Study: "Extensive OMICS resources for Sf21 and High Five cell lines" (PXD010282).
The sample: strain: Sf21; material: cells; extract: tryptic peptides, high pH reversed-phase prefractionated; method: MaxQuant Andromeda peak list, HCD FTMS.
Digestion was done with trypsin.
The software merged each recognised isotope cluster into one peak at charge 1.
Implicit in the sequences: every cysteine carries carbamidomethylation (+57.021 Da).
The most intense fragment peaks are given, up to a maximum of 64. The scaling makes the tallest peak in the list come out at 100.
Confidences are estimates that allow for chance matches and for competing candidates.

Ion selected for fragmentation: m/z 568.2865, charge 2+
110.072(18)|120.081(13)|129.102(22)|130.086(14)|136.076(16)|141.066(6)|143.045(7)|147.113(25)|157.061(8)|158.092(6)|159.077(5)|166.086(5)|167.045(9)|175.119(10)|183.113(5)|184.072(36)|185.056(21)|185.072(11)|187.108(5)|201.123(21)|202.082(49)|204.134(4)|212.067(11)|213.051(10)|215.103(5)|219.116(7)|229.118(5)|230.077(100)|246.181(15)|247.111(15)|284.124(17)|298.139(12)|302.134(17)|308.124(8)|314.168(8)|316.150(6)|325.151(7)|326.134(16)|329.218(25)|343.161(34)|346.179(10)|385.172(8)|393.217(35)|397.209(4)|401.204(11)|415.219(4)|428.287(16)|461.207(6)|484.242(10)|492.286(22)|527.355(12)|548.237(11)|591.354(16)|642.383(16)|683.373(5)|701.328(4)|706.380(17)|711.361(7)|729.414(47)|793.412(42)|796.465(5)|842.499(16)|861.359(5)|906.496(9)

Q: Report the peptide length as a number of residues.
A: The peptide is 10 residues long.

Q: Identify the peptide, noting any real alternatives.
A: NDLSDVVM[Oxidation]VK
Estimated confidence: 0.99

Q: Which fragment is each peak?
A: 147.113 [y1+ +K], 246.181 [y2+ +V], 393.217 [y3+ +M[Oxidation]], 492.286 [y4+ +V], 591.354 [y5+ +V], 706.380 [y6+ +D], 793.412 [y7+ +S], 397.209 [y7++], 906.496 [y8+ +L], 230.077 [b2+ +ND], 343.161 [b3+ +L], 129.102 [y1-H2O+], 130.086 [y1-NH3+], 329.218 [y3-CH4SO+], 428.287 [y4-CH4SO+], 527.355 [y5-CH4SO+], 642.383 [y6-CH4SO+], 729.414 [y7-CH4SO+], 842.499 [y8-CH4SO+], 212.067 [b2-H2O+], 213.051 [b2-NH3+], 325.151 [b3-H2O+], 326.134 [b3-NH3+], 202.082 [a2+], 183.113 [internal LS-H2O], 187.108 [internal DV-CO], 201.123 [internal LS], 215.103 [internal DV], 219.116 [internal VM[Oxidation]-CO], 229.118 [internal DL], 247.111 [internal VM[Oxidation]], 284.124 [internal SDV-H2O], 298.139 [internal DLS-H2O], 302.134 [internal SDV], 314.168 [internal DVV], 316.150 [internal DLS], 346.179 [internal VVM[Oxidation]], 401.204 [internal SDVV], 415.219 [internal LSDV], 461.207 [internal DVVM[Oxidation]]

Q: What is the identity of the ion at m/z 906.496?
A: Identity of m/z 906.496: y8+ - the last 8 residues (LSDVVMVK), charge 1+.